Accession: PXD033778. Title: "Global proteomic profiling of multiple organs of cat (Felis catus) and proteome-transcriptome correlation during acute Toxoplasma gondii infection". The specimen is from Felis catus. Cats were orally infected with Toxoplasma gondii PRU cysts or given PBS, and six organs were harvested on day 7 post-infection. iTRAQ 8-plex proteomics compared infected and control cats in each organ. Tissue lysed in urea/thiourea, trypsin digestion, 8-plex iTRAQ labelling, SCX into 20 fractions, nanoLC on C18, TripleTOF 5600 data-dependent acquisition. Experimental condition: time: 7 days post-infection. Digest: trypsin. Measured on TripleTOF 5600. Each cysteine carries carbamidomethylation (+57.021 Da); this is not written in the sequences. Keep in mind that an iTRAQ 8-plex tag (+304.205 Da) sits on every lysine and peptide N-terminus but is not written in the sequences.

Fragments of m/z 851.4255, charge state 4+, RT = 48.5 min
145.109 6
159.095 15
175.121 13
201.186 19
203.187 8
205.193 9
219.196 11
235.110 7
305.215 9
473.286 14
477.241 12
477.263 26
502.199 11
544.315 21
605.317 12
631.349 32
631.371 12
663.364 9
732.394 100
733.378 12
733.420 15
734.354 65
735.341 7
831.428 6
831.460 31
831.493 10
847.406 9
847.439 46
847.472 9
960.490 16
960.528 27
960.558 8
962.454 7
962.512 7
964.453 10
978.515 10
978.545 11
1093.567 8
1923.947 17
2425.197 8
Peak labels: 159.095 = imm. W, 175.121 = y1, 305.215 = whole tag, 473.286 = y4, 477.263 = b2, 502.199 = int(PSAMD), 544.315 = y5, 605.317 = b4, 631.349 = y6, 663.364 = int(DKD), 732.394 = y7, 734.354 = b5, 831.460 = y8, 847.439 = b6, 847.472 = b10^2, 960.528 = b7, 962.512 = b12^2, 978.545 = y9, 1093.567 = y10, 2425.197 = b17
Sequence: GDGAELIWDKDDPSAMDFVTSAANLR, high
Error: -8.6 ppm | Matched intensity: 69% | From protein: SUMO-activating enzyme subunit 2 (UBA2, A0ABI7XL37) | Residues: 337-362 | Neutral mass: 3401.673 Da | Order taken from the database: G1-D2, G3-A4, W8-K10, P13-M16, A23-L25